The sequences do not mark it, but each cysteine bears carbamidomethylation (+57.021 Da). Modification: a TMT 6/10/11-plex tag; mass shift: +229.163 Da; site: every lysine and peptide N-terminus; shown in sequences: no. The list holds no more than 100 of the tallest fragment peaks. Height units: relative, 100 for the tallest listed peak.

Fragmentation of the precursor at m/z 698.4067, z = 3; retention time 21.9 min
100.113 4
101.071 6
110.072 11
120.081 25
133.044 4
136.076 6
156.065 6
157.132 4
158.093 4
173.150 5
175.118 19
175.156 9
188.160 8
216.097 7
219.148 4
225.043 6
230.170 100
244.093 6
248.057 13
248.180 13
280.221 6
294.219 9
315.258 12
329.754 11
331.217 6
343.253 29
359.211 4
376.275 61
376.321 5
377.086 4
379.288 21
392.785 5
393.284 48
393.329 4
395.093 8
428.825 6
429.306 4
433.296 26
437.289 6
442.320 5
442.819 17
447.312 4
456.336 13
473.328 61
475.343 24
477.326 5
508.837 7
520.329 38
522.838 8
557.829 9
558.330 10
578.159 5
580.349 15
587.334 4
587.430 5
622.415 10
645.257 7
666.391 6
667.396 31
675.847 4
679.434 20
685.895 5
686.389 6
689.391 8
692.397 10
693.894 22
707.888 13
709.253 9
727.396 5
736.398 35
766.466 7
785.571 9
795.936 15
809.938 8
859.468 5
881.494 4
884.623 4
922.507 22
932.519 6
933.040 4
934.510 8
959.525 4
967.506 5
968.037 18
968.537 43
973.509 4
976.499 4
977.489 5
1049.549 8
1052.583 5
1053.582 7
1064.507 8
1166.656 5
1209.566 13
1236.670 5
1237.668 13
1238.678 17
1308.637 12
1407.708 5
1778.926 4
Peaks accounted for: 230.170 = whole tag, 376.275 = y1, 393.284 = b3(2+), 736.398 = b10(2+), 120.081 = imm F, 475.343 = y2, 679.434 = y4, 442.819 = b4(2+), 1238.678 = b7-H2O, 580.349 = b6(2+), 707.888 = b9(2+), 1209.566 = y9, 1308.637 = y10, 622.415 = y3, 692.397 = parent-H2O(3+), 785.571 = b3, 294.219 = b1(2+), 1049.549 = y8, 522.838 = b5(2+), 934.510 = y7, 809.938 = b11(2+), 216.097 = GTG internal, 727.396 = b10-H2O(2+), 859.468 = b12(2+), 587.430 = b1, 1407.708 = y11, 884.623 = b4, 133.044 = imm C(cam)
Rank 1: KVVVCDN[Ammonia-loss]GTGFVK 70%

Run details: Species: Gallus gallus. The sample: strain: specific-pathogen-free chicken; material: bursa of Fabricius; fraction: 5. Protease used: trypsin. Fragmentation: HCD; instrument: Q Exactive Plus.